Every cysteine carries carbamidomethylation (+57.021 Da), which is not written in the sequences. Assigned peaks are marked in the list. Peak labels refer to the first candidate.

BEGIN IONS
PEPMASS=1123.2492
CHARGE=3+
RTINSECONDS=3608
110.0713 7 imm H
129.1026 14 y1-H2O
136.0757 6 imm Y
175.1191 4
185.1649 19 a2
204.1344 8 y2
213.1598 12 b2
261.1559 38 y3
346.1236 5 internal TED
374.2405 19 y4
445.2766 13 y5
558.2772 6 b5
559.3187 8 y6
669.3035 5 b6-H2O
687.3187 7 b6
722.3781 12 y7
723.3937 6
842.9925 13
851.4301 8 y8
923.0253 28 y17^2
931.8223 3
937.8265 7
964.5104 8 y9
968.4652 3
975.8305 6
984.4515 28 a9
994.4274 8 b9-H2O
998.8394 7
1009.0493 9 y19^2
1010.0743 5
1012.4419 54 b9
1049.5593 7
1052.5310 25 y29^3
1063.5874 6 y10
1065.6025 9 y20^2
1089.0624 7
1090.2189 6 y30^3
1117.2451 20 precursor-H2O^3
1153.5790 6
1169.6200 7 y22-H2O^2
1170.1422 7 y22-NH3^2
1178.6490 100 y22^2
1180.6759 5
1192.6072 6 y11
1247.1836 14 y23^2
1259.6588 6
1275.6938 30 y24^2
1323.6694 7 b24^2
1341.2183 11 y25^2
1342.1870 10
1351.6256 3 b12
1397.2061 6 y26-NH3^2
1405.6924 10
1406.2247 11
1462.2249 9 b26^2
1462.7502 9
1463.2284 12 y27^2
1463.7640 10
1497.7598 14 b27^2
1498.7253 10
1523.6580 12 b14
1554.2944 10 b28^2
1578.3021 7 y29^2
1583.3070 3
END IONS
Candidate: VLTEDEMGHPEIGDAIARLKEVLEYNAIGGK
Certainty: very high
PTMs: none
Calculated monoisotopic mass: 3366.7130 Da
Intensity explained: 81%
Species: Homo sapiens
Residues the ladder does not order: T3-E4, P10-E11, G13-D14, A15-K20, G30-K31

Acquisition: This sample is of Homo sapiens origin. Digested with trypsin. The fragments were produced by HCD.